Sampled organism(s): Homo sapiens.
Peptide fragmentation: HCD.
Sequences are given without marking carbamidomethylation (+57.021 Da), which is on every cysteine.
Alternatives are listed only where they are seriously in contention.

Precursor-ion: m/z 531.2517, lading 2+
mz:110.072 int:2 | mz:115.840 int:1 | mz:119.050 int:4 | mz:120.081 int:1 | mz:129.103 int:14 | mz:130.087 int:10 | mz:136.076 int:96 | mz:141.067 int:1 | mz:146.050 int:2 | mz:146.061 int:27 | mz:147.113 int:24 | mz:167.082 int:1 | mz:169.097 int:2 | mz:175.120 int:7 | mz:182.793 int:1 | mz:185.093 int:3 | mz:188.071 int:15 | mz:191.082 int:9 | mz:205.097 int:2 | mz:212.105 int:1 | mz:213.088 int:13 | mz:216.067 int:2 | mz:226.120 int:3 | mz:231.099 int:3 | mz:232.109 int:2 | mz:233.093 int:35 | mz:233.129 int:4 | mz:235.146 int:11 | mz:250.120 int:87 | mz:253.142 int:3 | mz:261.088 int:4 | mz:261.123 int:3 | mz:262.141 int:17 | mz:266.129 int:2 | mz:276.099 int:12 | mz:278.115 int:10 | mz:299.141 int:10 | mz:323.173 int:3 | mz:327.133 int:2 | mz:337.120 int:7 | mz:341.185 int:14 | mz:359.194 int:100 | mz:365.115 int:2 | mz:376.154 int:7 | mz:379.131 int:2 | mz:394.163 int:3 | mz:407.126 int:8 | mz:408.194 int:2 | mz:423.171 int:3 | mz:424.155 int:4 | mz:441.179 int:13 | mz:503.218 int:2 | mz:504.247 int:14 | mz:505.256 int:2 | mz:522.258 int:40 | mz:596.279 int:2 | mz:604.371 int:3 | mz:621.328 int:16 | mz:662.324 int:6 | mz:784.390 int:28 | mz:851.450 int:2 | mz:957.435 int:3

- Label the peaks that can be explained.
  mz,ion
129.103,y1-H2O
130.087,y1-NH3
136.076,imm. Y
147.113,y1
185.093,internal PD-CO
213.088,internal PD
233.129,internal YP-CO
250.120,a2
261.088,b2-NH3
261.123,internal YP
262.141,y2
278.115,b2
299.141,internal YY-CO
327.133,internal YY
341.185,y3-H2O
359.194,y3
376.154,internal YPD
423.171,b3-H2O
424.155,b3-NH3
441.179,b3
504.247,y4-H2O
522.258,y4
621.328,y5
784.390,y6

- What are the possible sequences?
  NYYVYPDK
Match probability: 0.99
Runners-up: n/a

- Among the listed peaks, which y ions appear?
  y1, y2, y3, y4, y5 and y6.

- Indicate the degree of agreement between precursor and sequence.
  Expected m/z 531.2506; deviation +2.2 ppm.

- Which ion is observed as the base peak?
  That peak, m/z 359.194, is y3: the last 3 residues (PDK), charge 1+.

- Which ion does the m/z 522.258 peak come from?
  It is y4 at m/z 522.258: the last 4 residues (YPDK), charge 1+.